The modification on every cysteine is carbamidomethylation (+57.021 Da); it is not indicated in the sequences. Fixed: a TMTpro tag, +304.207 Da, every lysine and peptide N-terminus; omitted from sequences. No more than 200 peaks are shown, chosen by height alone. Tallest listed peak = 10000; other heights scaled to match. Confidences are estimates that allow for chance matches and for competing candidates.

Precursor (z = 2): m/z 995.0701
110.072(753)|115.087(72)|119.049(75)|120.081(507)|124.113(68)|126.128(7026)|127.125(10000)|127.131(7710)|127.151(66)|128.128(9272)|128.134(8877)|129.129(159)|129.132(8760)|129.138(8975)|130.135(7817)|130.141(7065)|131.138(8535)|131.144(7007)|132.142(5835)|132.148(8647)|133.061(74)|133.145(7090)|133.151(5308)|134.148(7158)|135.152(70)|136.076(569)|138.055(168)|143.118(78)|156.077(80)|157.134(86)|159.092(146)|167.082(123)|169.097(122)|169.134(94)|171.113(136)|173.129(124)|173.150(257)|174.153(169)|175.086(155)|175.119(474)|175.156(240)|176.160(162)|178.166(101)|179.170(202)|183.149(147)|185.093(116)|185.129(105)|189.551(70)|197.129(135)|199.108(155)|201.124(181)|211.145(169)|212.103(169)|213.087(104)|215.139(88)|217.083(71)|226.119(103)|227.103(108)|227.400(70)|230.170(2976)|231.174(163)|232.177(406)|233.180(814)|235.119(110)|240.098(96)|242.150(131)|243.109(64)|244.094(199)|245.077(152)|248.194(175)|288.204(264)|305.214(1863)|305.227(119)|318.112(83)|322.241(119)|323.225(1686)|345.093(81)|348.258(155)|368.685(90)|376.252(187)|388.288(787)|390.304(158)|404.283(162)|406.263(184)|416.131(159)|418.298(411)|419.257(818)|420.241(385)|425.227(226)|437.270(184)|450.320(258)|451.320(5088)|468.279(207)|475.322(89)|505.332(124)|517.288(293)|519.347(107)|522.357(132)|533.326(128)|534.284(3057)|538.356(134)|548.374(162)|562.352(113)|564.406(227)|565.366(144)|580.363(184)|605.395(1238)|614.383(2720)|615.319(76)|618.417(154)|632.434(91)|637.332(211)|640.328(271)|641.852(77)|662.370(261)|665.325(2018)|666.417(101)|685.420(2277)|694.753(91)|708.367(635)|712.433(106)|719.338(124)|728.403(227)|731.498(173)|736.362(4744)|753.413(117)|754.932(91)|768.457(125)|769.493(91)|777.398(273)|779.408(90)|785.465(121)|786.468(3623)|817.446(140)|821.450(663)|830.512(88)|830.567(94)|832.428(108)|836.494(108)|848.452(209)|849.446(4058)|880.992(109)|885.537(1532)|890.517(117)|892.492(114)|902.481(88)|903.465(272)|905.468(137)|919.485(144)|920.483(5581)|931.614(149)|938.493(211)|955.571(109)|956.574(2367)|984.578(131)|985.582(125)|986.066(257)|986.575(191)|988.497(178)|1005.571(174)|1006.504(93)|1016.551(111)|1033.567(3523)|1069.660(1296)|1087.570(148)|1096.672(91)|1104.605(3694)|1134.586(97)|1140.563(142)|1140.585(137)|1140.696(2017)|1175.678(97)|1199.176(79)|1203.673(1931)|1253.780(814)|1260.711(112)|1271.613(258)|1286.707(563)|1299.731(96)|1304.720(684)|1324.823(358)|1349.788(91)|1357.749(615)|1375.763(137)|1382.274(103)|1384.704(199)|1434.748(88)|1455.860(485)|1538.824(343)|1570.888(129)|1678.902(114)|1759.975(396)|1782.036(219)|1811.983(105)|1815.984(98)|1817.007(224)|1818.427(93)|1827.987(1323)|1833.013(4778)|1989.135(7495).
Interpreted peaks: 127.125 (reporter ion), 128.128 (reporter ion), 129.138 (reporter ion), 128.134 (reporter ion), 129.132 (reporter ion), 132.148 (reporter ion), 131.138 (reporter ion), 130.135 (reporter ion), 127.131 (reporter ion), 1989.135 (precursor), 134.148 (reporter ion), 133.145 (reporter ion), 130.141 (reporter ion), 126.128 (reporter ion), 131.144 (reporter ion), 132.142 (reporter ion), 920.483 (b6), 133.151 (reporter ion), 451.320 (y1), 736.362 (b4), 849.446 (b5), 1104.605 (b8), 786.468 (y4), 1033.567 (b7), 534.284 (b2), 614.383 (y2), 956.574 (y6), 685.420 (y3), 665.325 (b3), 1140.696 (y8), 1203.673 (b9), 305.214 (cleaved tag), 885.537 (y5), 1069.660 (y7), 419.257 (b1), 1253.780 (y9), 1304.720 (b10), 821.450 (a5), 708.367 (a4), 1357.749 (b11-H2O), 136.076 (immonium Y), 1286.707 (b10-H2O), 1455.860 (y11), 1324.823 (y10), 1538.824 (b12), 903.465 (b6-NH3), 986.066 (precursor-H2O^2), 637.332 (a3), 986.575 (precursor-H2O^2 13C), 201.124 (internal VT), 1005.571 (a7), 129.129 (reporter ion), 1087.570 (b8-NH3), 1375.763 (b11), 171.113 (internal AV), 1570.888 (y12), 768.457 (y4-H2O), 173.129 (internal VT-CO), 719.338 (b4-NH3), 892.492 (a6), 185.129 (internal AI), 1175.678 (a9), 902.481 (b6-H2O), 157.134 (internal AI-CO), 318.112 (internal DMA), 143.118 (internal AV-CO), 135.152 (reporter ion)
Putative peptide: NDMAIALAVTAYK (99%)
Modifications: only the fixed ones
Monoisotopic mass: 1988.1262 Da
Stretches of unproven order: none

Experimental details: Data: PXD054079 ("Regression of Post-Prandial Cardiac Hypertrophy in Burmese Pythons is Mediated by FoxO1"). The sample material stems from Python bivittatus. Sample conditions: material: heart ventricle tissue; mixed: pooled feeding timepoints (TMT multiplex). The protease used was trypsin. Instrument of acquisition: Q Exactive HF-X. These are deconvoluted peaks, so an ion of higher charge, the precursor included, can appear at its 1+ m/z.